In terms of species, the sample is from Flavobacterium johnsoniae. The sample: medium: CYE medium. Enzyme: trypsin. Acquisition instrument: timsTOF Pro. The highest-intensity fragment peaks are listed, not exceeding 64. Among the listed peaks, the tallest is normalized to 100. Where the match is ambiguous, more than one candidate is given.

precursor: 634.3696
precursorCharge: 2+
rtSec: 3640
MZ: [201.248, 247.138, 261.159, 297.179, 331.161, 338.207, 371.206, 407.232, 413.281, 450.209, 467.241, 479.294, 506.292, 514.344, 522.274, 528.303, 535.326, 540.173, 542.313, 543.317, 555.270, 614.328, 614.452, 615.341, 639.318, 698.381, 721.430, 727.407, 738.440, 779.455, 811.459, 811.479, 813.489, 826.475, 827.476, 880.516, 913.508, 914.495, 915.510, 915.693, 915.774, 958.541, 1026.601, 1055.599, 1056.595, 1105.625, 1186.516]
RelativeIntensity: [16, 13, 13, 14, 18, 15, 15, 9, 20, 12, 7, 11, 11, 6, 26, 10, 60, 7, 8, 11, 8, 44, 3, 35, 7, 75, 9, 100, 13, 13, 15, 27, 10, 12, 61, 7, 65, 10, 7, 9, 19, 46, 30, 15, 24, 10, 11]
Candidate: IVPFIYPYKK
Estimated confidence: high
Other contenders: none
Modified residues: none | Elemental formula: C66H98N12O13 | Monoisotopic mass: 1266.7376 Da | Error: -10.2 ppm | Share of listed intensity explained: 24% | Bond coverage: 5 of 9 | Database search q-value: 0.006 | Measured neutral mass: 1266.725 Da | Residues whose order the peaks leave open: I1-V2, P7-K10
Annotated peaks:
m/z 698.381: y(5)
m/z 535.326: y(4)
m/z 958.541: y(7)
m/z 811.479: y(6)
m/z 1055.599: y(8)
m/z 528.303: y(8)++